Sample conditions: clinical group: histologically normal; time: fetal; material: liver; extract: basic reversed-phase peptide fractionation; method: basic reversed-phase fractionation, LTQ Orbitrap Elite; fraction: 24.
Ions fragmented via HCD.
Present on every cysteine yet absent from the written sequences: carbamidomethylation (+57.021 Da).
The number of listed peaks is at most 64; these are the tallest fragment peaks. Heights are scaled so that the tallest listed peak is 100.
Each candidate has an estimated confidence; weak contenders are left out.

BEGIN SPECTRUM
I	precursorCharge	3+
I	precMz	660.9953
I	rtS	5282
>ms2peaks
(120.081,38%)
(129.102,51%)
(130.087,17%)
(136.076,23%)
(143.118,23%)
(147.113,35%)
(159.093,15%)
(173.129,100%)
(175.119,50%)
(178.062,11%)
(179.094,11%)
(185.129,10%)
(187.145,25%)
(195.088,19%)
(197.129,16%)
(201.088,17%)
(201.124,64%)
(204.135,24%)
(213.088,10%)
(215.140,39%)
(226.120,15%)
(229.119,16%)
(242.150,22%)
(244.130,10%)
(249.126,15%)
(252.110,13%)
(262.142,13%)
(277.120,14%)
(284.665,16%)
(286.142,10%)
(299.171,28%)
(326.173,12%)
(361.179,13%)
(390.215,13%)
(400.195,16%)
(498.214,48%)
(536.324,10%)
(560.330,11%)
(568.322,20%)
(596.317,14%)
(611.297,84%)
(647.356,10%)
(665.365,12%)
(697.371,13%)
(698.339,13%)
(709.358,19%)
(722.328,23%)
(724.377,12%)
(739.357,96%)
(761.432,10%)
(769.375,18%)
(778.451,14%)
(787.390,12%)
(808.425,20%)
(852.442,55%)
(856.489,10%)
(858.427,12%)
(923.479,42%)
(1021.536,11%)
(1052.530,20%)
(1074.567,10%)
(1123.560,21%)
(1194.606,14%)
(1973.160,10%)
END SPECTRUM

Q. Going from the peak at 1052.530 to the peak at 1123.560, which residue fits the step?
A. Delta = 71.030; match: alanine (A) (residue mass 71.037).

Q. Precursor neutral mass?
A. 1979.964 Da; that is (m/z − 1.00728) times 3.

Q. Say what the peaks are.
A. 175.12 (y1+), 498.21 (y3+), 611.30 (y4+), 739.36 (y5+), 852.44 (y6+), 923.48 (y7+), 1052.53 (y8+), 1123.56 (y9+), 1194.61 (y10+), 201.12 (b2+), 787.39 (b8+), 858.43 (b9+), 722.33 (y5-NH3+), 698.34 (b7-H2O+), 769.38 (b8-H2O+), 173.13 (a2+), 185.13 (int. AL), 201.09 (int. AE), 226.12 (int. TAA-H2O), 229.12 (int. LD), 242.15 (int. LQ), 244.13 (int. TAA), 136.08 (Y immonium)

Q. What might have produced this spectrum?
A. SLLDEGTAAAEALQLCYR - 99%

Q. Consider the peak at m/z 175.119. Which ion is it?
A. m/z 175.119 is labelled y1+, which refers to the last residue (R), charge 1+.

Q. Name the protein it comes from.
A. Glycine dehydrogenase (decarboxylating), mitochondrial (GLDC, P23378), residues 195 to 212.

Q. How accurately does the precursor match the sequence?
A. That is an error of +0.9 ppm, since the calculated m/z is 660.9947.